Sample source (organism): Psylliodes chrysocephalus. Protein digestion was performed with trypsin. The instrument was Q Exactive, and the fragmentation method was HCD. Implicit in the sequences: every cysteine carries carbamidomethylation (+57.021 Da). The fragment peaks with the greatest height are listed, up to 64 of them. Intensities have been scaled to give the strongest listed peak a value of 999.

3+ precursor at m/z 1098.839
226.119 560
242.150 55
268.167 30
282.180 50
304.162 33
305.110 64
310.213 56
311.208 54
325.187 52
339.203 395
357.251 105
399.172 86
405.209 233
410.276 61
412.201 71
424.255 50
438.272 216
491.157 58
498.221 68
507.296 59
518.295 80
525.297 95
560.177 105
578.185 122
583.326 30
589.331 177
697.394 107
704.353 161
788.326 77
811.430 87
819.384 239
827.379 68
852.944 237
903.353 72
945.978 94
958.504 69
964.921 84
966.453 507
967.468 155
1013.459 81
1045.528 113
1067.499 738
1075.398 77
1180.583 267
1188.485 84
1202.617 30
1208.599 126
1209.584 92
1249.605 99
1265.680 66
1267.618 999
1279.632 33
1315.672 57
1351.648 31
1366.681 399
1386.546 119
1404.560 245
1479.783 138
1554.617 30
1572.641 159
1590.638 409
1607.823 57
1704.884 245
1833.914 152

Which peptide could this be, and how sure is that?
CSN[+0.9840]GASPLDGDLSEWPQLVSLTFDDAITER
Estimated confidence: 95%

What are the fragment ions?
y11+ (1267.62), y9+ (1067.50), internal PQ (226.12), y8+ (966.45), b15+ (1590.64), y12+ (1366.68), internal PQL (339.20), y10+ (1180.58), y15+ (1704.88), b14+ (1404.56), y7+ (819.38), y15++ (852.94), y3+ (405.21), internal PQLV (438.27), y5+ (589.33), y6+ (704.35), b15-H2O+ (1572.64), y13+ (1479.78), b6+ (578.19), b14-H2O+ (1386.55), b6-H2O+ (560.18), y11-H2O+ (1249.61), y16++ (945.98), b12+ (1188.49), y4+ (518.30), b8+ (788.33), b11+ (1075.40), b9+ (903.35), internal WPQ (412.20), internal PLDGD (498.22), b5+ (491.16), y14+ (1607.82), internal QL (242.15), y2+ (304.16)